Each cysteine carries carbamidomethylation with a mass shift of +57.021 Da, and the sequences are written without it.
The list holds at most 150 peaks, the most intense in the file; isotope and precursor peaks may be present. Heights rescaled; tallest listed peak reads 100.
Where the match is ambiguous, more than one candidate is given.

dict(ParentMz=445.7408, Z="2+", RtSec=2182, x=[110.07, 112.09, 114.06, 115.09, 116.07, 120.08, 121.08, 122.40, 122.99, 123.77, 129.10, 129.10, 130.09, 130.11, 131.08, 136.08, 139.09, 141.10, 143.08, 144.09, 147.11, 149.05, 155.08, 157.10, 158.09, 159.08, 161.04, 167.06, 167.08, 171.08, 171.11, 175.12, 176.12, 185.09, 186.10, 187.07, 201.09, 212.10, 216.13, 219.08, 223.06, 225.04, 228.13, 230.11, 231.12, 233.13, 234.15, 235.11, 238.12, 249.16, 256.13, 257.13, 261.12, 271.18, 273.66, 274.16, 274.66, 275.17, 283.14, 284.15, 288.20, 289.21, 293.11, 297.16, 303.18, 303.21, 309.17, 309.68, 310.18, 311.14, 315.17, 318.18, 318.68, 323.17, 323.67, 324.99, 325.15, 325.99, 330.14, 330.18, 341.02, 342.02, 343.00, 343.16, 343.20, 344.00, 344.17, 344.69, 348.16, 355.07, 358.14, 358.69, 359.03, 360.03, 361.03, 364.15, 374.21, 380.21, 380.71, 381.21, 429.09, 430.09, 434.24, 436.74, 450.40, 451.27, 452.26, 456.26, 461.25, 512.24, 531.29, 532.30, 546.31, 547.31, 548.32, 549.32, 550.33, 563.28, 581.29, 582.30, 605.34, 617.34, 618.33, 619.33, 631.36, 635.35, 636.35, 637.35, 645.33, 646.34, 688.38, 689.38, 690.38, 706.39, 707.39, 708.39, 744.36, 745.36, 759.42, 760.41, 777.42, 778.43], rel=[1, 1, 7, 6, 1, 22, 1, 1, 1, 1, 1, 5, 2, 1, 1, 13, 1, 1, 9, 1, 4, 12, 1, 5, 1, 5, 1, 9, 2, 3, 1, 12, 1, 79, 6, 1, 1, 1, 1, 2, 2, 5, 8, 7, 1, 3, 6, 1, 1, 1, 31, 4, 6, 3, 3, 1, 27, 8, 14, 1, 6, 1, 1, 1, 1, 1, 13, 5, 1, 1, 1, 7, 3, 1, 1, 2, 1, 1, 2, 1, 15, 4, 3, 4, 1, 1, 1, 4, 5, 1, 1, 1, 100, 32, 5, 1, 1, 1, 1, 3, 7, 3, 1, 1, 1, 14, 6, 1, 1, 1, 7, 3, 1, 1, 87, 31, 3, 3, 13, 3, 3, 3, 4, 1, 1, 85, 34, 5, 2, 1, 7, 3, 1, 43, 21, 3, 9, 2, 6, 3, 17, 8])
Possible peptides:
* [Acetyl]-AAASPYIR - 99%
PTMs: acetylation on the N-terminus
Chemical formula: C40H63N11O12
Theoretical neutral mass: 889.4658 Da
Share of listed intensity explained: 66%
Protein's organism: Homo sapiens
Precursor neutral mass: 889.467 Da
Residues whose order the peaks leave open: none
Fragment annotation: y1 175.12, y2 288.20, y3 451.27, y4 548.32, y4++ 274.66, y5 635.35, y5++ 318.18, y6 706.39, y7 777.42, b1 114.06, b2 185.09, b3 256.13, b4 343.16, y1-NH3 158.09, y2-NH3 271.18, y3-NH3 434.24, y4-NH3 531.29, y5-H2O 617.34, y5-NH3 618.33, y5-H2O++ 309.17, y6-H2O 688.38, y6-H2O++ 344.69, y7-H2O 759.42, y7-H2O++ 380.21, b2-H2O 167.08, b3-H2O 238.12, b4-H2O 325.15, a2 157.10, a3 228.13, a4 315.17, prec-H2O++ 436.74, internal AA-CO 115.09, internal AS-CO 131.08, internal AA 143.08, internal AS 159.08, internal AAS-H2O 212.10, internal AAS 230.11, internal PY-CO 233.13, internal PY 261.12, internal SPY-H2O 330.14, internal SPY 348.16, internal PYI 374.21, imm. R-NH3 112.09, imm. Y 136.08, internal AA 13C 144.09, y1 13C 176.12, b2 13C 186.10, internal AAS 13C 231.12, b3 13C 257.13, y4++ 13C 275.17, y2 13C 289.21, y5-H2O++ 13C 309.68, y5-H2O++ 13C2 310.18, y5++ 13C 318.68, b4 13C 344.17, y4-NH3 13C 532.30, y4 13C 549.32, y4 13C2 550.33, y5 13C 636.35, y6-H2O 13C 689.38, y6-H2O 13C2 690.38, y6 13C 707.39, y6 13C2 708.39, y7 13C 778.43

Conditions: The sample originates from Homo sapiens. Fragmentation by HCD.